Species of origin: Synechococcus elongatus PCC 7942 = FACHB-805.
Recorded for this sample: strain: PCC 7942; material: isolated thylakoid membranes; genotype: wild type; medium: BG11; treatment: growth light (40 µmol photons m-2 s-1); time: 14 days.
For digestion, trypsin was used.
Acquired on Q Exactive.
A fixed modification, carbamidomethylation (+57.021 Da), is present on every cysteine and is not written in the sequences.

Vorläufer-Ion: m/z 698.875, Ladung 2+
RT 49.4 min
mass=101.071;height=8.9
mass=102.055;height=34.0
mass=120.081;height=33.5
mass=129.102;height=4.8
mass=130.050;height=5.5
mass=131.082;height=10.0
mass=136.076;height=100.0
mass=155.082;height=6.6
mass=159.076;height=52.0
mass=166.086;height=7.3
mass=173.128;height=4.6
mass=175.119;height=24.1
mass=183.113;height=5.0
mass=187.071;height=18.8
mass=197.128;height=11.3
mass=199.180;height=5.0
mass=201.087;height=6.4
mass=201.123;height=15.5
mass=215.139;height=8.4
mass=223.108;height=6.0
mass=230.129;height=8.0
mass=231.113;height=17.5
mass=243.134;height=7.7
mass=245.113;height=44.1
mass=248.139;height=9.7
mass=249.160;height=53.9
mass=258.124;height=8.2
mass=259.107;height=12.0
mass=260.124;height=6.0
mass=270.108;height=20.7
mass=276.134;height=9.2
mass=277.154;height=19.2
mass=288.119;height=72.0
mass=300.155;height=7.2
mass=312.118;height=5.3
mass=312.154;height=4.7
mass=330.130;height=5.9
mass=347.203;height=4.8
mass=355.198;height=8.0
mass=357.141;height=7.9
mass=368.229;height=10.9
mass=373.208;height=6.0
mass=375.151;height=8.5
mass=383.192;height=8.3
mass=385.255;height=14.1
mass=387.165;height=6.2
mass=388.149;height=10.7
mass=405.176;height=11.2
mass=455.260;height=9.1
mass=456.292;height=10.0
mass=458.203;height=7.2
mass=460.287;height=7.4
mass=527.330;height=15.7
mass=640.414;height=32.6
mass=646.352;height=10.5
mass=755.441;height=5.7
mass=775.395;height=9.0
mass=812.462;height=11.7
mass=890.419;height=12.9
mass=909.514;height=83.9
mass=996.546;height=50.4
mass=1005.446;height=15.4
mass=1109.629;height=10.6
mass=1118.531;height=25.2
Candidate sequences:
#1 TGEISPGDIAAPLR - 0.99
Elemental formula: C60H101N17O21; Cleavages seen: 11 of 13; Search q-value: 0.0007; From protein: Type 2 NADH dehydrogenase (Synpcc7942_0101, Q31S36); Order taken from the database: T1-G2, P12-L13
Labelled peaks: imm E at 102.055; a2 at 131.082; PG internal at 155.082; b2 at 159.076; IS-CO internal at 173.128; y1 at 175.119; IS-H2O internal at 183.113; GE internal at 187.071; IS internal at 201.123; EI-CO internal at 215.139; EI internal at 243.134; a3 at 260.124; b3-H2O at 270.108; b3 at 288.119; GEI internal at 300.155; ISPG internal at 355.198; SPGD internal at 357.141; y3-NH3 at 368.229; b4-H2O at 383.192; y3 at 385.255; y9++ at 455.260; y4 at 456.292; y5 at 527.330; y6 at 640.414; y7 at 755.441; y8 at 812.462; y9 at 909.514; y10 at 996.546; y11 at 1109.629